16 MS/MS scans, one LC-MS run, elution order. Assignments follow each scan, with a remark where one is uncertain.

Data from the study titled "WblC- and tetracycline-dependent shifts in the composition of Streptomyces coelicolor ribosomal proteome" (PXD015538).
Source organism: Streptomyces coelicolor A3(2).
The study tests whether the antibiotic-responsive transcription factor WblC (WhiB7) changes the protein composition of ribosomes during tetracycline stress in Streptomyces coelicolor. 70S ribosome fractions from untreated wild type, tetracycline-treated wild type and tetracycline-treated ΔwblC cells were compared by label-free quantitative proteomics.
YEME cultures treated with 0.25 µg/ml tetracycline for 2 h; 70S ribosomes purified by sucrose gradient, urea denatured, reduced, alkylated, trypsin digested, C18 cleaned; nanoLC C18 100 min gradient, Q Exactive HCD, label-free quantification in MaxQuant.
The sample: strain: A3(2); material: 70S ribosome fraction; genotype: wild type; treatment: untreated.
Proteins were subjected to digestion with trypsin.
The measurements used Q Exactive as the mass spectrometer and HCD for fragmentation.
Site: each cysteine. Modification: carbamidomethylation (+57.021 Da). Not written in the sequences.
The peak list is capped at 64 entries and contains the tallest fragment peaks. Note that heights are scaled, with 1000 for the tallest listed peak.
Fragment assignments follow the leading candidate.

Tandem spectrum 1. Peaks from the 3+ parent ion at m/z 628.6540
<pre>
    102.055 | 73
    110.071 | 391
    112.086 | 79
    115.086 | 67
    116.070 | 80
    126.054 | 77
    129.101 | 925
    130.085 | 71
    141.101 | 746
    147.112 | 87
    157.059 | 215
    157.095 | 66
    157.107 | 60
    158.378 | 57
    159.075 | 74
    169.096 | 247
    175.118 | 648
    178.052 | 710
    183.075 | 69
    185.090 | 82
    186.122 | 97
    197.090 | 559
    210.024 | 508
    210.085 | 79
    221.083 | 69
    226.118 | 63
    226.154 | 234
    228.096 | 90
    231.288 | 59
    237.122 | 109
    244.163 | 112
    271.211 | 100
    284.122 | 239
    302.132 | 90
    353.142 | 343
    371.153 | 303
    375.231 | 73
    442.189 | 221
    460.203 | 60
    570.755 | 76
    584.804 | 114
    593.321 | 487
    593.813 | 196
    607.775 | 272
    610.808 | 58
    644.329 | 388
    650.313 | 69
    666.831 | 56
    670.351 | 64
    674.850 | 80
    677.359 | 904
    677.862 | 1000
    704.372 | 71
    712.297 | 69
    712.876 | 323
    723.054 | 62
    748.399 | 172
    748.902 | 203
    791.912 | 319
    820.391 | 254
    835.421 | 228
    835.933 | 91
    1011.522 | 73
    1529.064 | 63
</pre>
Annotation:
175.118 → y1
244.163 → y4++
593.321 → y11++
677.359 → y13++
712.876 → y14++
748.399 → y15++
791.912 → y16++
835.421 → y17++
302.132 → b3
460.203 → b5
157.107 → y1-H2O
670.351 → y6-NH3
584.804 → y11-NH3++
704.372 → y14-NH3++
197.090 → b2-H2O
284.122 → b3-H2O
371.153 → b4-H2O
442.189 → b5-H2O
116.070 → a1
102.055 → Imm-E
112.086 → Imm-R-NH3
677.862 → y13++ isotope
748.902 → y15++ isotope
Matches:
#1 (ac)-TASSAAPAPSEKGAEVGRR | strong
Mass error: -5.1 ppm; Protein's organism: Streptomyces coelicolor

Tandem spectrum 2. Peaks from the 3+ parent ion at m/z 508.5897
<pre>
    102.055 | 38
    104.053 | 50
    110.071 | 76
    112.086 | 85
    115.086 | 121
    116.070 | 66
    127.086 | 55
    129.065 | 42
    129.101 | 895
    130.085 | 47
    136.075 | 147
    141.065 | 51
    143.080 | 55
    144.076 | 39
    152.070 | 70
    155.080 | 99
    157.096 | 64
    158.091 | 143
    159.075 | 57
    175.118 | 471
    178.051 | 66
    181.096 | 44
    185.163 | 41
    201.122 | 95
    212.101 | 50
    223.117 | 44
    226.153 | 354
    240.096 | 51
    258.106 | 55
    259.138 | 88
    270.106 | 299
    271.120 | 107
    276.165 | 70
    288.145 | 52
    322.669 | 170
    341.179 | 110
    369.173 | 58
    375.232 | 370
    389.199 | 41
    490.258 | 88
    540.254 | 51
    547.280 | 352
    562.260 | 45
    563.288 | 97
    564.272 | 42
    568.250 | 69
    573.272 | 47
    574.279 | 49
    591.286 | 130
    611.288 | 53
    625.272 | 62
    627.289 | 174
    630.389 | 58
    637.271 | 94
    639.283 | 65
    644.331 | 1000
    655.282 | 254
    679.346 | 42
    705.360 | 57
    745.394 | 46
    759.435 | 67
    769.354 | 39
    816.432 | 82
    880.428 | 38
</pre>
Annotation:
175.118 → y1
276.165 → y2
375.232 → y3
490.258 → y4
547.280 → y5
644.331 → y6
322.669 → y6++
568.250 → b4
655.282 → b5
880.428 → b7
158.091 → y1-NH3
259.138 → y2-NH3
591.286 → b5-CH4SO
637.271 → b5-H2O
816.432 → b7-CH4SO
540.254 → a4
627.289 → a5
127.086 → internal-PG-CO
155.080 → internal-PG
201.122 → internal-VT
226.153 → internal-PK
270.106 → internal-PGD
369.173 → internal-PGDV
104.053 → Imm-M
112.086 → Imm-R-NH3
136.075 → Imm-Y
Matches:
#1 M(ox)RTYSPKPGDVTR | very strong
Mass error: -5.9 ppm; Protein's organism: Streptomyces coelicolor

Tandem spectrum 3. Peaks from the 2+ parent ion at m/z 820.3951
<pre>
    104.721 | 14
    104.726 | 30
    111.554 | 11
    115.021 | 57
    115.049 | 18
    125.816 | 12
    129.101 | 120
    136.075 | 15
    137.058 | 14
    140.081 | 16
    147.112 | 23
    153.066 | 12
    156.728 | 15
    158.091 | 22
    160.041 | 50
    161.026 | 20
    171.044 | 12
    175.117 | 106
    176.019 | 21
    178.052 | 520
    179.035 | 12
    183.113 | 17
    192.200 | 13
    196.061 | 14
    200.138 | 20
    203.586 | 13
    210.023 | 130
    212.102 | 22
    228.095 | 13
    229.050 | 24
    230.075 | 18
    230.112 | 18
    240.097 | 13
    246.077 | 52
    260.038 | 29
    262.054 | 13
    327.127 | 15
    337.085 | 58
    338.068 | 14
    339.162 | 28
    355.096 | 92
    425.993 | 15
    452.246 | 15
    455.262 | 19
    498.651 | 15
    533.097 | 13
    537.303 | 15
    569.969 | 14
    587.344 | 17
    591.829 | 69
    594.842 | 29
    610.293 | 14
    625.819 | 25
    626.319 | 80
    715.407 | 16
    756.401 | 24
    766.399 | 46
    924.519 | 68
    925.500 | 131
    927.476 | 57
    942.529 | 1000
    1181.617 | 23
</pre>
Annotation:
147.112 → y1
537.303 → y4
766.399 → y6
1181.617 → y11
115.049 → b2
230.075 → b3
129.101 → y1-H2O
136.075 → Imm-Y
Matches:
#1 GGDTQGGSTITQQYVK | strong
Mass error: -5.7 ppm; Protein's organism: Streptomyces coelicolor

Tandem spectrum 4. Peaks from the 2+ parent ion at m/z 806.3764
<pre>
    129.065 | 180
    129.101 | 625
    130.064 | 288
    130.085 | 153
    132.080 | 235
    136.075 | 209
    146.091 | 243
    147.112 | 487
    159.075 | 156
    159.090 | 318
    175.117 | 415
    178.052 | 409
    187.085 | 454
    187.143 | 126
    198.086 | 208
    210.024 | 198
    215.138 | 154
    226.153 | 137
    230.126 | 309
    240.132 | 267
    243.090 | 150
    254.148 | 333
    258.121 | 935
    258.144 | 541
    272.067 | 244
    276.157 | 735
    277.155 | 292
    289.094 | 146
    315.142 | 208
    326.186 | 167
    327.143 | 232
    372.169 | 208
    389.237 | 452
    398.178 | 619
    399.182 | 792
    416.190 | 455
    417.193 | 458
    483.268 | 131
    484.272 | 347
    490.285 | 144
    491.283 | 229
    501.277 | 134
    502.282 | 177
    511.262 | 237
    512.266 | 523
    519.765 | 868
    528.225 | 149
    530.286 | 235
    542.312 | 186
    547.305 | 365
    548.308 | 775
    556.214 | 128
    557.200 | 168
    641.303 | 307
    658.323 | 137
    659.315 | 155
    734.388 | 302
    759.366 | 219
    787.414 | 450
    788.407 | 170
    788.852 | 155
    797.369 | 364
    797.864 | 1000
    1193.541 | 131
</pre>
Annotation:
175.117 → y1
519.765 → y8++
289.094 → b2
658.323 → y5-NH3
759.366 → y6-NH3
511.262 → y8-NH3++
1193.541 → y10-NH3
272.067 → b2-NH3
556.214 → b5-H2O
557.200 → b5-NH3
797.369 → prec-H2O++
797.864 → prec-NH3++
136.075 → Imm-Y
Matches:
#1 QCLGDYVTNRETR | strong
Mass error: -5.5 ppm; Protein's organism: Streptomyces coelicolor

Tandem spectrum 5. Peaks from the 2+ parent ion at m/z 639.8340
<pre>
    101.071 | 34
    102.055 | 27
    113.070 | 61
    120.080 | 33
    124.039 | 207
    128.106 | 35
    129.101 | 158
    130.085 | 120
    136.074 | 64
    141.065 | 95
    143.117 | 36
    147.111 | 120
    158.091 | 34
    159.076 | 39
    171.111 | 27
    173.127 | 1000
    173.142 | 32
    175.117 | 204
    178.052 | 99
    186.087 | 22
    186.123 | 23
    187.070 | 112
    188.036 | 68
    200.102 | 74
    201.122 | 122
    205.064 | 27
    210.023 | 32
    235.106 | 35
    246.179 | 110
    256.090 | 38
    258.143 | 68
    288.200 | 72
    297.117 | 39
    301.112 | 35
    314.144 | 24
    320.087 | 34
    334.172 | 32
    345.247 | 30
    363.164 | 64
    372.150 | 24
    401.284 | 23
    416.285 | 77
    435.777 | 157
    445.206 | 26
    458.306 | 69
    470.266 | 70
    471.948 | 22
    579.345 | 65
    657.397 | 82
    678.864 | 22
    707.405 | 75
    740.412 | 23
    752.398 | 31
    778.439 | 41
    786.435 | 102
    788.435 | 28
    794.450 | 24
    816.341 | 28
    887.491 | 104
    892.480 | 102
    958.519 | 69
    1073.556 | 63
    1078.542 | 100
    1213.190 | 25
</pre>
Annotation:
147.111 → y1
246.179 → y2
345.247 → y3
416.285 → y4
579.345 → y5
707.405 → y6
778.439 → y7
892.480 → y8
1078.542 → y10
201.122 → b2
258.143 → b3
129.101 → y1-H2O
130.085 → y1-NH3
173.127 → a2
143.117 → internal-LG-CO
158.091 → internal-NA-CO
159.076 → internal-GE-CO
171.111 → internal-LG
186.087 → internal-NA
187.070 → internal-GE
200.102 → internal-AQ
235.106 → internal-YA
301.112 → internal-GEN
314.144 → internal-NAQ
334.172 → internal-YAV
363.164 → internal-AQY
372.150 → internal-GENA
101.071 → Imm-Q
102.055 → Imm-E
136.074 → Imm-Y
Matches:
#1 SLGENAQYAVVK | very strong
Mass error: -6.3 ppm; Protein's organism: Streptomyces coelicolor
Likely also present: GM(ox)DATEAQAVLR/2 at m/z 639.31, with y1 175.117, b2 205.064, y2 288.200, b3 320.087, y4 458.306, y6 657.397, y7 786.435, y8 887.491, y9 958.519, y10 1073.556

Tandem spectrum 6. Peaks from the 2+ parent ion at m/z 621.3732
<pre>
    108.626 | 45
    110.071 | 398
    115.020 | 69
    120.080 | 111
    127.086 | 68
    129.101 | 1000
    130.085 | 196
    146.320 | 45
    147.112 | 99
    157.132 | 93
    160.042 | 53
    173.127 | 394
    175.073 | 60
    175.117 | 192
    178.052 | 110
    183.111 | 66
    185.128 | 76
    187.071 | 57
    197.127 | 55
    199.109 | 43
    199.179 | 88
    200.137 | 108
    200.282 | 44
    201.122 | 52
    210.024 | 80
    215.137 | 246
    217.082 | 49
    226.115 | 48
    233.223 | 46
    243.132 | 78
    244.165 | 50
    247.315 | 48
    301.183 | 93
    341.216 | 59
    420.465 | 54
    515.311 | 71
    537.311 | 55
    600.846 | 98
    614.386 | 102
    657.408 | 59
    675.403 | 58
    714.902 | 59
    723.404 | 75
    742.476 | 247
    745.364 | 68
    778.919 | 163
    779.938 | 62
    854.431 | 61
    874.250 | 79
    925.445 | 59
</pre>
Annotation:
147.112 → y1
244.165 → y2
301.183 → y3
515.311 → y5
614.386 → y6
742.476 → y7
185.128 → b2
129.101 → y1-H2O
130.085 → y1-NH3
157.132 → a2
Matches:
#1 LADTVKVTIGPK | very strong
Mass error: -5.8 ppm; Protein's organism: Streptomyces coelicolor

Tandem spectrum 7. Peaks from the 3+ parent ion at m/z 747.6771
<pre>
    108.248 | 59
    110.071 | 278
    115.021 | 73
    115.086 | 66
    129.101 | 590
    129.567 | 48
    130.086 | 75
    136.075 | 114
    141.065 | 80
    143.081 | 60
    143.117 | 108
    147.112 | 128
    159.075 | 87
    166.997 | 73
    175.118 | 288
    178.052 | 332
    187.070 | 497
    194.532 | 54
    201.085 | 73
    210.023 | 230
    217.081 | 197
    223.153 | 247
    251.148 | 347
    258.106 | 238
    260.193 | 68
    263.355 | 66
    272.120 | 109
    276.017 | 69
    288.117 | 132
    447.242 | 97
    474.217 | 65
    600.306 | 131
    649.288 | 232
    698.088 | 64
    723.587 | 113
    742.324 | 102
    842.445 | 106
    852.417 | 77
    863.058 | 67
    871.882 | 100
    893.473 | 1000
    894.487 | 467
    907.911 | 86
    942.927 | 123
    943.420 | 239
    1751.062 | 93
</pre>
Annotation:
175.118 → y1
649.288 → y10++
742.324 → y12++
871.882 → y14++
942.927 → y16++
187.070 → b2
258.106 → b3
159.075 → a2
272.120 → internal-DGV
136.075 → Imm-Y
943.420 → y16++ isotope
Matches:
#1 GEAVAAMKADGVEYEERMER | strong
Mass error: -4.8 ppm; Protein's organism: Streptomyces coelicolor

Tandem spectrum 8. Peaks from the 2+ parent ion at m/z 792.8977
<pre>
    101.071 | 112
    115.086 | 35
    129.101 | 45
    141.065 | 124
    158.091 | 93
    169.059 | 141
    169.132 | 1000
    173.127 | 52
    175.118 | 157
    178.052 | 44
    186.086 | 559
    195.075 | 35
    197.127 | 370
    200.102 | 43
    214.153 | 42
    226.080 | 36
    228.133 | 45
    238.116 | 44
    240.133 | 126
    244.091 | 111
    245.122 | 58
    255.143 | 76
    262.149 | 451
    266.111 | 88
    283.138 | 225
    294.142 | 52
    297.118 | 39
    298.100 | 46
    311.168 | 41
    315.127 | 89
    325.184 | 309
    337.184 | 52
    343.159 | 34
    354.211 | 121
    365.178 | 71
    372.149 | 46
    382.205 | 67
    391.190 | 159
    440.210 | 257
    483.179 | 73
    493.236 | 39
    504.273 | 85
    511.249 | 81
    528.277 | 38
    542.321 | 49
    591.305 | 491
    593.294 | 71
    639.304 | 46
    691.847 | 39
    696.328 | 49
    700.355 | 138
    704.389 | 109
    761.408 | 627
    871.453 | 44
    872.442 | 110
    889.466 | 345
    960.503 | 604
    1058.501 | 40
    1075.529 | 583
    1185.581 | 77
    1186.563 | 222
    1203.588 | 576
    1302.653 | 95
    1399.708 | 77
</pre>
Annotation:
175.118 → y1
262.149 → y2
391.190 → y3
504.273 → y4
591.305 → y5
704.389 → y6
761.408 → y7
889.466 → y8
960.503 → y9
1075.529 → y10
1203.588 → y11
1302.653 → y12
1399.708 → y13
700.355 → y13++
186.086 → b2
283.138 → b3
382.205 → b4
696.328 → b7
245.122 → y2-NH3
871.453 → y8-H2O
872.442 → y8-NH3
1058.501 → y10-NH3
1185.581 → y11-H2O
1186.563 → y11-NH3
593.294 → y11-H2O++
691.847 → y13-NH3++
169.059 → b2-NH3
266.111 → b3-NH3
365.178 → b4-NH3
493.236 → b5-NH3
158.091 → a2
255.143 → a3
354.211 → a4
169.132 → internal-PV-CO
197.127 → internal-PV
200.102 → internal-AQ
228.133 → internal-VQ
244.091 → internal-QD
311.168 → internal-NPV
315.127 → internal-QDA
325.184 → internal-PVQ
343.159 → internal-VQD
372.149 → internal-DAQG
440.210 → internal-PVQD
511.249 → internal-PVQDA
639.304 → internal-PVQDAQ
101.071 → Imm-Q
Matches:
#1 ANPVQDAQGISIESR | very strong
Mass error: -6.0 ppm; Protein's organism: Streptomyces coelicolor

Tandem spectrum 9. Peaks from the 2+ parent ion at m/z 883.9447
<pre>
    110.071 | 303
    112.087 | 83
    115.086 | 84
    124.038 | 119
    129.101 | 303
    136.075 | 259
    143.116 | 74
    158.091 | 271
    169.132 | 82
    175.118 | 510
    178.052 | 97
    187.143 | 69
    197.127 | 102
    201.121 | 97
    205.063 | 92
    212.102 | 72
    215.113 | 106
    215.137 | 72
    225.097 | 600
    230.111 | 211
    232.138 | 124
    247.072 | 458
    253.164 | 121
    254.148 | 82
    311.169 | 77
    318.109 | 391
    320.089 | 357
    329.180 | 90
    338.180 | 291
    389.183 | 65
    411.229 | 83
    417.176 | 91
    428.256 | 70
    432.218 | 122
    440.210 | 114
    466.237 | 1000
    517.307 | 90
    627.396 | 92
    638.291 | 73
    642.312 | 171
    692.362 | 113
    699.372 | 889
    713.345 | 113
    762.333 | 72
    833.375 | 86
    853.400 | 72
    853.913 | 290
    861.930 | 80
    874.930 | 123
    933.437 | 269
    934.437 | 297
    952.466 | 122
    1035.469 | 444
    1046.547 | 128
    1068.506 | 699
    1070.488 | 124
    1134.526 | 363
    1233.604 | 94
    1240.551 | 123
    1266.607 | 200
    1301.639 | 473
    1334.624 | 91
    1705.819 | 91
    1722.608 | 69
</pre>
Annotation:
175.118 → y1
232.138 → y2
466.237 → y4
1068.506 → y10
1240.551 → y12
428.256 → b4
699.372 → b7
1301.639 → b13
158.091 → y1-NH3
215.113 → y2-NH3
254.148 → b3-H2O
411.229 → b4-NH3
642.312 → b13-H2O++
874.930 → prec-H2O++
112.087 → Imm-R-NH3
136.075 → Imm-Y
Matches:
#1 GTLRVGDTMVVGDAYGR | strong
Mass error: -1.8 ppm; Protein's organism: Streptomyces coelicolor

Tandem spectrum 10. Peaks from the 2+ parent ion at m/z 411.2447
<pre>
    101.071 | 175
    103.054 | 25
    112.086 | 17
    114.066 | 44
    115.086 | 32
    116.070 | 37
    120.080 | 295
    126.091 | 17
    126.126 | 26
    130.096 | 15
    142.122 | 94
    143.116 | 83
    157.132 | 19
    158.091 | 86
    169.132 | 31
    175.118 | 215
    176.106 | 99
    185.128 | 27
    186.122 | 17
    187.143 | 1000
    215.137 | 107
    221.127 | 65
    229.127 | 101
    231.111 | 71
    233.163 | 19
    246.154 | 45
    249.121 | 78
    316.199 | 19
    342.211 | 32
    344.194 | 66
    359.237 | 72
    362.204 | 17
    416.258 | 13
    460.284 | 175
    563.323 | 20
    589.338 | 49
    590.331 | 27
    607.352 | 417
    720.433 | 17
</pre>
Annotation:
175.118 → y1
246.154 → y2
359.237 → y3
460.284 → y4
607.352 → y5
720.433 → y6
215.137 → b2
362.204 → b3
158.091 → y1-NH3
229.127 → y2-NH3
342.211 → y3-NH3
589.338 → y5-H2O
590.331 → y5-NH3
344.194 → b3-H2O
187.143 → a2
157.132 → internal-IA-CO
185.128 → internal-IA
221.127 → internal-FT-CO
231.111 → internal-FT-H2O
249.121 → internal-FT
112.086 → Imm-R-NH3
120.080 → Imm-F
Matches:
#1 TLFTIAR | very strong
Mass error: -7.1 ppm; Protein's organism: Streptomyces coelicolor

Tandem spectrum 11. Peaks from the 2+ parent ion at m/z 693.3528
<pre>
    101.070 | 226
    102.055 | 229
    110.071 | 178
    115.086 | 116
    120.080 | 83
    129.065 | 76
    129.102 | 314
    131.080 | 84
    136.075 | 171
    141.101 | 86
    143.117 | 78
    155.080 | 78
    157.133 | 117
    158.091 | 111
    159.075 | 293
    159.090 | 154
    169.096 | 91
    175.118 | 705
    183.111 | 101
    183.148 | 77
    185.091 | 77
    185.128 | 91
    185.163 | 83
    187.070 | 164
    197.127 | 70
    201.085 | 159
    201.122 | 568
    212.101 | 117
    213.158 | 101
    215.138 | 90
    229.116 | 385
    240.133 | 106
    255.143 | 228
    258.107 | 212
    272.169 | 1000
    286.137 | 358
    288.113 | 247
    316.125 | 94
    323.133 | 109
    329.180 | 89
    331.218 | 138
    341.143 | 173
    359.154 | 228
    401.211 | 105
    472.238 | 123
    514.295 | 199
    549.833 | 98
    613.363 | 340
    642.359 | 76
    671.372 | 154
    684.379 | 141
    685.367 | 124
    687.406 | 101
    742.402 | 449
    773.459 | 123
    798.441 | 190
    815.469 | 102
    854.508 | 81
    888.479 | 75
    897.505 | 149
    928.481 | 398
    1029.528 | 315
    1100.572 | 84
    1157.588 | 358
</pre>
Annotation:
175.118 → y1
272.169 → y2
401.211 → y3
514.295 → y4
613.363 → y5
742.402 → y6
928.481 → y7
1029.528 → y8
1100.572 → y9
1157.588 → y10
229.116 → b2
286.137 → b3
158.091 → y1-NH3
255.143 → y2-NH3
201.122 → a2
101.070 → internal-GA-CO
129.065 → internal-GA
159.075 → internal-EG-CO
185.163 → internal-VI-CO
187.070 → internal-EG
213.158 → internal-VI
258.107 → internal-EGA
316.125 → internal-WE
359.154 → internal-EGAT
102.055 → Imm-E
159.090 → Imm-W
Matches:
#1 VEGATWEVIEPR | very strong
Mass error: -5.5 ppm; Protein's organism: Streptomyces coelicolor

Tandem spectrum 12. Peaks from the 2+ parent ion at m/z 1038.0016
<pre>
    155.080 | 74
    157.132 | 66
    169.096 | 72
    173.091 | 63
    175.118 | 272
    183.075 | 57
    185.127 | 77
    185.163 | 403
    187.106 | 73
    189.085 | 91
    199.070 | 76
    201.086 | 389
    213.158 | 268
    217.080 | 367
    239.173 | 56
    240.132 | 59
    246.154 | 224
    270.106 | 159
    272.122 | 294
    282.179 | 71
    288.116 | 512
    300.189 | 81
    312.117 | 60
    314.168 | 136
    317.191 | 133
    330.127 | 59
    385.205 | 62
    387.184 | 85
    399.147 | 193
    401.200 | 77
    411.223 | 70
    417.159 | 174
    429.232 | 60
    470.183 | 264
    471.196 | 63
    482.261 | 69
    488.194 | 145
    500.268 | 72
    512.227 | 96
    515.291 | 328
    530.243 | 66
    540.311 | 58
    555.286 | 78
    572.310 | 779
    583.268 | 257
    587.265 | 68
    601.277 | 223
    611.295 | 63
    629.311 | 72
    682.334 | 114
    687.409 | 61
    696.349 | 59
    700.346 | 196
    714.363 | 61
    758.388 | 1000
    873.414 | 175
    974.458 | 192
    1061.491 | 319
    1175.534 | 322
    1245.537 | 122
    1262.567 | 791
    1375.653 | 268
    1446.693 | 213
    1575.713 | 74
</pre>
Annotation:
175.118 → y1
246.154 → y2
317.191 → y3
515.291 → y5
572.310 → y6
758.388 → y7
873.414 → y8
974.458 → y9
1061.491 → y10
1175.534 → y11
1262.567 → y12
1375.653 → y13
1446.693 → y14
213.158 → b2
300.189 → b3
429.232 → b4
500.268 → b5
629.311 → b6
700.346 → b7
555.286 → y6-NH3
1245.537 → y12-NH3
282.179 → b3-H2O
411.223 → b4-H2O
482.261 → b5-H2O
611.295 → b6-H2O
682.334 → b7-H2O
185.163 → a2
155.080 → internal-GP
157.132 → internal-AL-CO
169.096 → internal-VS-H2O
173.091 → internal-TA
183.075 → internal-EA-H2O
185.127 → internal-AL
187.106 → internal-VS
189.085 → internal-ST
199.070 → internal-SE-H2O
201.086 → internal-EA
217.080 → internal-SE
270.106 → internal-SEA-H2O
272.122 → internal-AEA
288.116 → internal-SEA
312.117 → internal-EAE-H2O
314.168 → internal-EAL
330.127 → internal-EAE
385.205 → internal-AEAL
387.184 → internal-VSEA
401.200 → internal-EALS
417.159 → internal-SEAE
Matches:
#1 LVSEAEALSNSTDWGPTAAR | very strong
Mass error: -3.9 ppm; Protein's organism: Streptomyces coelicolor

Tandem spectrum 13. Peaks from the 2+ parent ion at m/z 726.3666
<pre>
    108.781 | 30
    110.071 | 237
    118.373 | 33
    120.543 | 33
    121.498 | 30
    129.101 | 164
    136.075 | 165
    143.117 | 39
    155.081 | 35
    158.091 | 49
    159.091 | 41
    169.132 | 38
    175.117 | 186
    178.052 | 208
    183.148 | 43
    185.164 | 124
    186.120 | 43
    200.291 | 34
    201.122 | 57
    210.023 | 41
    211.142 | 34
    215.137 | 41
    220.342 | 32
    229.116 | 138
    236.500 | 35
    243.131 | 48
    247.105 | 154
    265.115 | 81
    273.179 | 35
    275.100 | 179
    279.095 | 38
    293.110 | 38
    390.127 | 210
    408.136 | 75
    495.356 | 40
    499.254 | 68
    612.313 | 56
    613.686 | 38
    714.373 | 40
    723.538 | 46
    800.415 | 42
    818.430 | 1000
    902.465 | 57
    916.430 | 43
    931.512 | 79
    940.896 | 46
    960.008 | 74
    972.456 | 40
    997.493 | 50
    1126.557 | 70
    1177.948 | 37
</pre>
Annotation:
175.117 → y1
818.430 → y8
931.512 → y9
293.110 → b2
408.136 → b3
158.091 → y1-NH3
800.415 → y8-H2O
275.100 → b2-H2O
390.127 → b3-H2O
265.115 → a2
183.148 → internal-LP-CO
201.122 → internal-VT
211.142 → internal-LP
229.116 → internal-DL
279.095 → internal-YD
136.075 → Imm-Y
Matches:
#1 EYDLLPVTTSASR | strong
Mass error: -8.1 ppm; Protein's organism: Streptomyces coelicolor

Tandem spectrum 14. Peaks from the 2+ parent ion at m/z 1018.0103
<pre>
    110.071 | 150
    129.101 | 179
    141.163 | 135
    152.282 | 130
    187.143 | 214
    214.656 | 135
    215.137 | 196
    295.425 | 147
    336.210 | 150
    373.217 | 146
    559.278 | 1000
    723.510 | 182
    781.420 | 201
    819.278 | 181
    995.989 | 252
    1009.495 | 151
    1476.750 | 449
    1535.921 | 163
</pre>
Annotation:
373.217 → y3
559.278 → y5
215.137 → b2
1476.750 → b14
187.143 → a2
1009.495 → prec-NH3++
Matches:
#1 TLFTIAREGGFAPDGETPR | weak

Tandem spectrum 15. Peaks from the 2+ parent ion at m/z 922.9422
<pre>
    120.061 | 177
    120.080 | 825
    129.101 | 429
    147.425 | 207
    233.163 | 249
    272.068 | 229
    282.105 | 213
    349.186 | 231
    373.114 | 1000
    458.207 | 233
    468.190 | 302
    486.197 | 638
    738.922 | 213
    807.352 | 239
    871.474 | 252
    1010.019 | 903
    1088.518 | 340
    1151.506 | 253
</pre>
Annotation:
1088.518 → y9
272.068 → b2
373.114 → b3
486.197 → b4
129.101 → y1-H2O
468.190 → b4-H2O
458.207 → a4
120.080 → Imm-F
Matches:
#1 (pyro)-QCTLASLTTFTYRGDK | strong
Mass error: -4.1 ppm; Protein's organism: Streptomyces coelicolor

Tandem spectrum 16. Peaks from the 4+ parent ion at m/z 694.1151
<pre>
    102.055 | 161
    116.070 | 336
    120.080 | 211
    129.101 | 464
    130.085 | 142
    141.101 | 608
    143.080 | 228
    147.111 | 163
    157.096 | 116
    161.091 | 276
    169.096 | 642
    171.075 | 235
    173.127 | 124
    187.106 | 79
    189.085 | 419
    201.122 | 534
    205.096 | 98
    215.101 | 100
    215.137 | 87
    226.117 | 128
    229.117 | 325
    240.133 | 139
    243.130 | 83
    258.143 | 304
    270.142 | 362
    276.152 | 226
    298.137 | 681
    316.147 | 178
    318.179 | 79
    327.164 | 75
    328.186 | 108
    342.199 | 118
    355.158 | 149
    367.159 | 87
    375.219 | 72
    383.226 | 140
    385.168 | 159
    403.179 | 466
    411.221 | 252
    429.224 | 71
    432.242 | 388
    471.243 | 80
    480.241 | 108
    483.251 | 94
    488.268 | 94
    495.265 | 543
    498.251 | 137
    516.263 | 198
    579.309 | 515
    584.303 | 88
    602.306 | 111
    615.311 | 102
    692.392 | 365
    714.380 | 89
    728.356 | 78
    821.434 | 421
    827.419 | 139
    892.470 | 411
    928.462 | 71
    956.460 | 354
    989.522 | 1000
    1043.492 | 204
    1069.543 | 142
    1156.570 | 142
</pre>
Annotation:
147.111 → y1
276.152 → y2
375.219 → y3
432.242 → y4
579.309 → y5
692.392 → y6
821.434 → y7
411.221 → y7++
892.470 → y8
989.522 → y9
495.265 → y9++
189.085 → b2
403.179 → b4
516.263 → b5
129.101 → y1-H2O
130.085 → y1-NH3
258.143 → y2-H2O
171.075 → b2-H2O
270.142 → b3-H2O
385.168 → b4-H2O
498.251 → b5-H2O
827.419 → b17-H2O++
161.091 → a2
488.268 → a5
141.101 → internal-PA-CO
157.096 → internal-GV
169.096 → internal-PA
173.127 → internal-TV-CO
187.106 → internal-SV
201.122 → internal-TV
205.096 → internal-FG
215.101 → internal-VD
215.137 → internal-EL-CO
226.117 → internal-PAG
229.117 → internal-DI
243.130 → internal-EL
298.137 → internal-PAE
316.147 → internal-TVD
318.179 → internal-IFG
328.186 → internal-VDI
342.199 → internal-DIL
355.158 → internal-PAGE
483.251 → internal-PAGEK
584.303 → internal-PAGEKT
615.311 → internal-PAEIFG
102.055 → Imm-E
120.080 → Imm-F
Matches:
#1 STVDILSPAGEKTGSVELPAEIFGVEK | strong
Mass error: -4.3 ppm; Protein's organism: Streptomyces coelicolor